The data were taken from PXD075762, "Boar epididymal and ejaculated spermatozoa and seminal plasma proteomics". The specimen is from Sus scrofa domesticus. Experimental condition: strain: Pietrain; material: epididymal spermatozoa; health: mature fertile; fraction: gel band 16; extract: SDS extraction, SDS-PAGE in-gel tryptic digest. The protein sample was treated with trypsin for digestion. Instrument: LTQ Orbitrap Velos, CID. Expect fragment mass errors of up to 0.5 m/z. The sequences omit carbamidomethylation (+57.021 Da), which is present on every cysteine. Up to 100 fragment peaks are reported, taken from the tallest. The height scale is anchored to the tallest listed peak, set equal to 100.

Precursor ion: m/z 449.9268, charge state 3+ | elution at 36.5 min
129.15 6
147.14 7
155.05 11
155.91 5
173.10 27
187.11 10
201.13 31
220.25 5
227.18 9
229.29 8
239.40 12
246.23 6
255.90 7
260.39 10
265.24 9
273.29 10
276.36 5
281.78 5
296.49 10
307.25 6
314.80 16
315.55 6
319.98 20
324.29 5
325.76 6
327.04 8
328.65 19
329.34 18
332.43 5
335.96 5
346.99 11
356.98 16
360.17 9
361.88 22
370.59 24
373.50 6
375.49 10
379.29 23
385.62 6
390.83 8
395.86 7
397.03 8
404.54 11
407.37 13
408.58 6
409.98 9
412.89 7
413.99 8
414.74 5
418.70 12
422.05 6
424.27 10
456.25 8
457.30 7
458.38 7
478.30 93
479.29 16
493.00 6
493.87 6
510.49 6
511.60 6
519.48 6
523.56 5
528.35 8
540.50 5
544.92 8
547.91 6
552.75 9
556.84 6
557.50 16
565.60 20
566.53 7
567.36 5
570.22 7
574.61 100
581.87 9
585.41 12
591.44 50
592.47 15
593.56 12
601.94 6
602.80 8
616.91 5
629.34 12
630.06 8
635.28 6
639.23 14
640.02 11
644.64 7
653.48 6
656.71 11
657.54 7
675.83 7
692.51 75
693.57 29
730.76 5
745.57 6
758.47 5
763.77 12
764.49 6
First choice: AEKQQATIAFLK 99%
Modified residues: none | Molecular formula: C61H102N16O18 | Error: +2.1 ppm | Share of listed intensity explained: 43% | Cleavages seen: 8 of 11 | Protein match: Leucine zipper protein 2 (LUZP2, A0A8D0WZU1) | Position in protein: 105-116 | Species: Sus scrofa | Measured neutral mass: 1346.759 Da
Peak identities: y10++ 574.61, y4 478.30, y6 692.51, y5 591.44, b2 201.13, y6 isotope 693.57, a2 173.10, b7++ 379.29, b6++ 328.65, y4 isotope 479.29, y5 isotope 592.47, y3 407.37, b5 585.41, y6++ 346.99, y2 260.39, b10++ 544.92, y1 147.14, y1-H2O 129.15